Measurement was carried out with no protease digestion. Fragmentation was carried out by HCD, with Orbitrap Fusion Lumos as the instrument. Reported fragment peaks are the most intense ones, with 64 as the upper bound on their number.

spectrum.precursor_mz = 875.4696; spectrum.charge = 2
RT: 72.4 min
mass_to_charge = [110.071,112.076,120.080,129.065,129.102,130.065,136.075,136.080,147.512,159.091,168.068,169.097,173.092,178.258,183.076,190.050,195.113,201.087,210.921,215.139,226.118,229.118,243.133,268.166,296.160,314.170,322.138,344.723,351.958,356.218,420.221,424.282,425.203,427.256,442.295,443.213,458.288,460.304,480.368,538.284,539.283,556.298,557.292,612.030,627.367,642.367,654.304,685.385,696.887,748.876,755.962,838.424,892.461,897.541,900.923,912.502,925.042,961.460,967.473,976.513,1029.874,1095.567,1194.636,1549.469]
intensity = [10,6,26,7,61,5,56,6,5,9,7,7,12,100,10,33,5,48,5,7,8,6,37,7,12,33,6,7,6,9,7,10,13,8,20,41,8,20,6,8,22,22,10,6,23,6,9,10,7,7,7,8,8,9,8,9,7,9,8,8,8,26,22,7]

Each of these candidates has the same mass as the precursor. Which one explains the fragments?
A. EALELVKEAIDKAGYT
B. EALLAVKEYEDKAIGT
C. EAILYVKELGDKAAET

A; EALELVKEAIDKAGYT. Number of matched b and y ions: 11 for A, 3 for B and 3 for C.

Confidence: 99%
Matched peaks: {"y5": 539.28, "y6": 654.30, "y8": 838.42, "y9": 967.47, "y10": 1095.57, "y11": 1194.64, "b2": 201.09, "b3": 314.17, "b4": 443.21, "b5": 556.30, "b8": 912.50, "y3-18": 322.14, "b2-18": 183.08, "b3-18": 296.16, "b4-18": 425.20, "b5-18": 538.28, "b13-18^2+": 696.89, "a2": 173.09, "internal LEL": 356.22, "internal KAGY": 420.22, "internal ALEL": 427.26, "Imm-Y": 136.08}